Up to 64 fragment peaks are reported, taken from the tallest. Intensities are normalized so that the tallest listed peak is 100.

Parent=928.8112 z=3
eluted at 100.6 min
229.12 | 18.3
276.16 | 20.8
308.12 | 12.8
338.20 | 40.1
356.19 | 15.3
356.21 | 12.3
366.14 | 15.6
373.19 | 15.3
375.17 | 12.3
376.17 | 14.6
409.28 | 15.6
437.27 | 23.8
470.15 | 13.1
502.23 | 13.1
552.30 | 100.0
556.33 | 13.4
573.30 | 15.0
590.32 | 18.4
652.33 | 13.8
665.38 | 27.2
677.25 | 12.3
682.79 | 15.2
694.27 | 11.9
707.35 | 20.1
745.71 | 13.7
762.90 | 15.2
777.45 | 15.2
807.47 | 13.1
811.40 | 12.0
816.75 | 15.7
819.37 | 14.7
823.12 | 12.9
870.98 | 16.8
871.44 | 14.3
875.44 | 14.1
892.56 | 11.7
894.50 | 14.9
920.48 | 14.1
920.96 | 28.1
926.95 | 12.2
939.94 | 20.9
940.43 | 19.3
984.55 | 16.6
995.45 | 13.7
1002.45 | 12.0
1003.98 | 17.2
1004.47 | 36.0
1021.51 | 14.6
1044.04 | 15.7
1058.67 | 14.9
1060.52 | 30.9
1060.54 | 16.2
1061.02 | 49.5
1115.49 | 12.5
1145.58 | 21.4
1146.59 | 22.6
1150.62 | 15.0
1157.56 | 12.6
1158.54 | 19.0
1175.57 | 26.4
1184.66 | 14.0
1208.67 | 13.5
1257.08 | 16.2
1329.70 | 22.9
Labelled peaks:
| m/z | ion |
|---|---|
| 276.16 | y2 |
| 338.20 | b3 |
| 356.19 | int. LQN |
| 437.27 | b4 |
| 552.30 | b5 |
| 573.30 | y10++ |
| 665.38 | b6 |
| 939.94 | y16++ |
| 995.45 | y17-NH3++ |
| 1003.98 | y17++ |
| 1060.52 | y18++ |
| 1061.02 | y18++ isotope |
| 1145.58 | y10 |
Sequence: [-17.0265]-QLLVDILQNDEEFVTGLHNAYIEK
ID confidence: 0.90
Theoretical neutral mass: 2783.4018 Da; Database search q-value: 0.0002; Measured neutral mass: 2783.412 Da; Order not fixed by the main ion series: Q1-L3, N9-V14, T15-I22, E23-K24

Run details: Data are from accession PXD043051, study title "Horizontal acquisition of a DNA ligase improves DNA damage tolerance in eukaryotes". Species: Adineta vaga. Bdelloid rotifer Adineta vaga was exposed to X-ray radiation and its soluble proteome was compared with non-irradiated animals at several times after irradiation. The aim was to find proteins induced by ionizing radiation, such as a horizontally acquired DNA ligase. Conditions of this sample: material: whole animal soluble protein extract. Proteolysis was carried out with trypsin. Analysis was carried out on timsTOF Pro.